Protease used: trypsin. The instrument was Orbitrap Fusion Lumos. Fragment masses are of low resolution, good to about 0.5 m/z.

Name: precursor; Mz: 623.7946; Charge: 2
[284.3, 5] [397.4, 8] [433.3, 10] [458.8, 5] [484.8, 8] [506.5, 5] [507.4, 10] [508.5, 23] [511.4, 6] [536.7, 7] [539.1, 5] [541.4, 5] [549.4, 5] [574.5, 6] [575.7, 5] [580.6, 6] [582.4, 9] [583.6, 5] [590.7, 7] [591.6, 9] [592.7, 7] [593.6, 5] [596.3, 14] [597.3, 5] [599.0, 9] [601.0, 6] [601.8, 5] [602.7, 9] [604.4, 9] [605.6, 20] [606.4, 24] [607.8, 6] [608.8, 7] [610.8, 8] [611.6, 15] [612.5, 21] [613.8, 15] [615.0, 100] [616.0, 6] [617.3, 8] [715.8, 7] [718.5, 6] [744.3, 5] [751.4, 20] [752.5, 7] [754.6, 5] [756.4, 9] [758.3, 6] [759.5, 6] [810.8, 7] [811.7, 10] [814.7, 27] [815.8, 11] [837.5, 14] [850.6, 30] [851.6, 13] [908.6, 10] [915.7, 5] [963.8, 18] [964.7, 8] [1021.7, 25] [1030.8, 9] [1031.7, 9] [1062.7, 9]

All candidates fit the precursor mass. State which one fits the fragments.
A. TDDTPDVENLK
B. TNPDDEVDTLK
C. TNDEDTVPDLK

A, peptide TDDTPDVENLK. Looking at matched b and y ions, we get 6 for A, 2 for B and 2 for C.

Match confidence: 98%
Fragment matches:
y5 602.7
y7 814.7
y8 915.7
y9 1030.8
b4 433.3
b7 744.3
precursor-H2O^2 615.0
y7 M+1 815.8